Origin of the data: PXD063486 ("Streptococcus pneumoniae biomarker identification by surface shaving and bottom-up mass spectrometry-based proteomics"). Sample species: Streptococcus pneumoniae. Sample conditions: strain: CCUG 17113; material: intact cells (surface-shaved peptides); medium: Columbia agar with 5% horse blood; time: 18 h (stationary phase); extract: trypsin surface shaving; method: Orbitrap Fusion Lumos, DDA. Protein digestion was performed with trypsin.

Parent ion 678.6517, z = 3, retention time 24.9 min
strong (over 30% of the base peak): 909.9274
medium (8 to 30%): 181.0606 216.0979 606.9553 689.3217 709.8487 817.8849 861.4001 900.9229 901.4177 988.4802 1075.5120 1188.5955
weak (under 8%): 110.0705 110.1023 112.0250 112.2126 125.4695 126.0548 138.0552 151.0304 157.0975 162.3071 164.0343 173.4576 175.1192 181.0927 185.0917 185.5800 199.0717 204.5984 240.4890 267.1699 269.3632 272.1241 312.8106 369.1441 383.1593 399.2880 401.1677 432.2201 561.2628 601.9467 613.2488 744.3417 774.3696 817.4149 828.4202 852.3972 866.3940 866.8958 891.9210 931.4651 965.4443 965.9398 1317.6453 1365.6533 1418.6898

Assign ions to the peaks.
175.12 [y(1)], 432.22 [y(3)], 561.26 [y(4)], 689.32 [y(5)], 817.41 [y(6)], 931.47 [y(7)], 988.48 [y(8)], 1075.51 [y(9)], 1188.60 [y(10)], 1317.65 [y(11)], 1418.69 [y(12)], 709.85 [y(12)^2+], 774.37 [y(13)^2+], 817.88 [y(14)^2+], 861.40 [y(15)^2+], 909.93 [y(16)^2+], 606.96 [y(16)^3+], 216.10 [b(2)], 852.40 [y(15)-H2O^2+], 900.92 [y(16)-H2O^2+], 901.42 [y(16)-NH3^2+], 965.44 [y(17)-NH3^2+], 199.07 [b(2)-NH3], 383.16 [b(4)-NH3], 157.10 [int(PS-CO)], 185.09 [int(PS)], 272.12 [int(PSS)], 401.17 [int(PSSE)], 965.94 [y(17)-NH3^2+ iso1]

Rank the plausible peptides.
SQPSSETELSGNKQEQER (99%)